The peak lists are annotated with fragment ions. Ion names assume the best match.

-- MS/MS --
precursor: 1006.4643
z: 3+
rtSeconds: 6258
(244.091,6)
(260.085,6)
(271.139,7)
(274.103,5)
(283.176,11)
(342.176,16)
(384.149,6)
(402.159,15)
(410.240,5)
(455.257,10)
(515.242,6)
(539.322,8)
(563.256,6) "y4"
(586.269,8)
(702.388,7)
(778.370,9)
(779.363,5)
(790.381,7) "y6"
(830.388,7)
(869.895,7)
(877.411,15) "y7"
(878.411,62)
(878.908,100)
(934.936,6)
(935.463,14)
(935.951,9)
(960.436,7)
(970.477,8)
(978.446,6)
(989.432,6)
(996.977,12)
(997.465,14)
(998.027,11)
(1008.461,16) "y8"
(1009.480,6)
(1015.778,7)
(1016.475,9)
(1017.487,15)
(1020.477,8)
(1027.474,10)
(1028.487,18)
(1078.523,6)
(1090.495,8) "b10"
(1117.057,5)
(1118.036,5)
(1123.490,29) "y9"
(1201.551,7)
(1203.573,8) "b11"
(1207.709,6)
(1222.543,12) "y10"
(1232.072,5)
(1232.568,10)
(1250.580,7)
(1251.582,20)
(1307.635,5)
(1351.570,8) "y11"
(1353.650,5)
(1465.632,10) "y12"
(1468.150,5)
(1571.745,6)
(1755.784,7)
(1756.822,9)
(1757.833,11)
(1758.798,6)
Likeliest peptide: LKEAQNTCAMLTTFNEVDMSNIQEMR
Probability correct: 90%
Alternative assignments: none found
Chemical formula: C124H205N35O44S4; Calculated mass: 3016.3762 Da; Precursor error: -1.7 ppm; Explained intensity: 17%; Bonds covered: 10 of 25

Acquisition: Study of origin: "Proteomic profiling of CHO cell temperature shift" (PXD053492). The biological source of the sample is Cricetulus griseus. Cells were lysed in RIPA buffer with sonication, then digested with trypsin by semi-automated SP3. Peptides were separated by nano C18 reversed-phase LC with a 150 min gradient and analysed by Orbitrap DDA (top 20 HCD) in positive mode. Sample details: strain: CHO-K1 (monoclonal antibody producing); material: cells; medium: SFM-II; treatment: 37 °C (no shift). The digesting enzyme was trypsin. MS/MS on Orbitrap Eclipse, fragmentation by HCD.